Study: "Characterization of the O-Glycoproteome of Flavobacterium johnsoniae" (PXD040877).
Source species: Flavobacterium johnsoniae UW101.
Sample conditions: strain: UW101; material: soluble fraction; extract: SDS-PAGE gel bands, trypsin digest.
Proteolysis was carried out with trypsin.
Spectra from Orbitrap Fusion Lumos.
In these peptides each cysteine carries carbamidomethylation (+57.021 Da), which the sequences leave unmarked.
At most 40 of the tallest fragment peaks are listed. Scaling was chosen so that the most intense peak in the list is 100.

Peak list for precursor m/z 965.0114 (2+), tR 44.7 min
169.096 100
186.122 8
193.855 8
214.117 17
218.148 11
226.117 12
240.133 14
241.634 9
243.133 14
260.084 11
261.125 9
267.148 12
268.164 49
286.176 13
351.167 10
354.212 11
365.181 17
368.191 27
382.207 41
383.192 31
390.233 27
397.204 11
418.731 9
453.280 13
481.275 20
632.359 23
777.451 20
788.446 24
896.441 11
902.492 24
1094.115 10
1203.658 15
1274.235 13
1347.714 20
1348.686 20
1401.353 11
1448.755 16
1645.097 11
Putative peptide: PAVNVTGSSTINGVLETAAK
Posterior probability: 99%
Runners-up: n/a
Modifications: none
Elemental formula: C82H141N23O30
Monoisotopic mass: 1928.0215 Da
Precursor mass error: -6.9 ppm
Explained intensity: 64%
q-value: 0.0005
From protein: Fructose-bisphosphate aldolase (Fjoh_1463, A5FJW7)
Order taken from the database: P1-A2, G7-S8, S9-I11, G13-V14, L15-E16, T17-A18, A19-K20
Matched peaks:
mz,ion
169.096,b2
268.164,b3
382.207,b4
390.233,y4
902.492,y9
788.446,y8
632.359,y6
481.275,b5
1347.714,y14
365.181,b4-NH3
214.117,internal-VN
1448.755,y15
1203.658,y12
243.133,internal-LE
453.280,a5
354.212,a4
218.148,y2
896.441,b10-H2O
186.122,internal-VN-CO